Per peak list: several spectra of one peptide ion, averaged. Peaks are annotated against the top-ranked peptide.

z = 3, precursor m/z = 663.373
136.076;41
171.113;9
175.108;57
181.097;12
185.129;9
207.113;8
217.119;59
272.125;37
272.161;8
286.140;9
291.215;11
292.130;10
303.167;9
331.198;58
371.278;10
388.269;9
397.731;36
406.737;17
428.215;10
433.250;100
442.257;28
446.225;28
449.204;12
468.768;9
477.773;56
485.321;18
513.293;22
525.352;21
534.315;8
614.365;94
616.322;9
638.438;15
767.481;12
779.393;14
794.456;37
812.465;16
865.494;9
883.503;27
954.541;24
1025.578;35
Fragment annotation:
- Y immonium, 136.076
- internal GLD, 286.140
- internal AYG, 292.130
- b2, 371.278
- internal YGLD, 449.204
- b3, 485.321
- b4, 614.365
- b6-H2O, 794.456
- b6, 812.465
- b7-H2O, 865.494
- b7, 883.503
- b8, 954.541
- b9, 1025.578
Top hit: [+144.1021]-IINEPTAAAIAYGLDRR (prob. 0.99)
Modifications: an iTRAQ 4-plex tag on the N-terminus | Formula: C85[13C]3H146N25[15N]O26 | Calculated mass: 1987.0973 Da | Matched intensity: 34% | Cleavages seen: 7 of 16

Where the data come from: The sample analysed here came from Plasmodium falciparum. Fragmented using HCD.